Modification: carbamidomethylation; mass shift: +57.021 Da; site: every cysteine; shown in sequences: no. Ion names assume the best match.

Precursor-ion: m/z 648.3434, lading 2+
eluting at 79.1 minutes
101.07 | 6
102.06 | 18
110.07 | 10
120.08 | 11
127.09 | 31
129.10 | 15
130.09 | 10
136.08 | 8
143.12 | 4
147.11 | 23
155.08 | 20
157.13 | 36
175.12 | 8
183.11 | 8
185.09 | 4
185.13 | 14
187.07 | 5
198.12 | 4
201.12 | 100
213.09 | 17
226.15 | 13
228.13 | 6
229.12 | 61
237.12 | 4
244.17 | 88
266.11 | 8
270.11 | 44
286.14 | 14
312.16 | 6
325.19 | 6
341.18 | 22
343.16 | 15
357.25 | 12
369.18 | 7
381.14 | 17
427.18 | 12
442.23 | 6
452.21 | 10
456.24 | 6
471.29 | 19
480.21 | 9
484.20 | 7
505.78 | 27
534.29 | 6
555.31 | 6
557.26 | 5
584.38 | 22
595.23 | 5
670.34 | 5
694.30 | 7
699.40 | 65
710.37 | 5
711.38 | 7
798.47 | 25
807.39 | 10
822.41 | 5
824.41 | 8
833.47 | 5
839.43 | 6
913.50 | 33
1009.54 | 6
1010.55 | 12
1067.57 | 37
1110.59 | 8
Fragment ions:
147.11  y1+
244.17  y2+
357.25  y3+
471.29  y4+
584.38  y5+
699.40  y6+
798.47  y7+
913.50  y8+
1010.55  y9+
505.78  y9++
1067.57  y10+
534.29  y10++
229.12  b2+
286.14  b3+
129.10  y1-H2O+
130.09  y1-NH3+
226.15  y2-H2O+
480.21  b5-H2O+
694.30  b7-H2O+
807.39  b8-H2O+
201.12  a2+
127.09  internal GP-CO
155.08  internal GP
185.09  internal PD-CO
187.07  internal EG
213.09  internal PD
228.13  internal IN
270.11  internal GPD
312.16  internal PDV
325.19  internal NLP
343.16  internal DIN
369.18  internal GPDV
427.18  internal PDVD
442.23  internal VDIN
456.24  internal DINL
102.06  imm(E)
Call: VEGPDVDINLPK
ID confidence: confident
Modified residues: none | Monoisotopic mass: 1294.6769 Da | Backbone bonds with an ion: 10 of 11 | Taxon: Dicentrarchus labrax | Measured neutral mass: 1294.672 Da | Residues the ladder does not order: V1-E2

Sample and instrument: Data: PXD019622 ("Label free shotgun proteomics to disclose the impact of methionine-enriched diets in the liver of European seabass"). The sample under study is from Dicentrarchus labrax. Liver protein extracted in urea/thiourea/CHAPS, 2-D cleanup, SP3 preparation, Trypsin/LysC digestion; nanoLC on 50 cm C18 EASY-Spray column coupled to Q Exactive, positive DDA top-10 HCD; TOP3 precursor-intensity label-free quantification. Sample conditions: material: liver; time: 85 days of feeding. Protein cleavage by trypsin. The mass spectrometer was Q Exactive.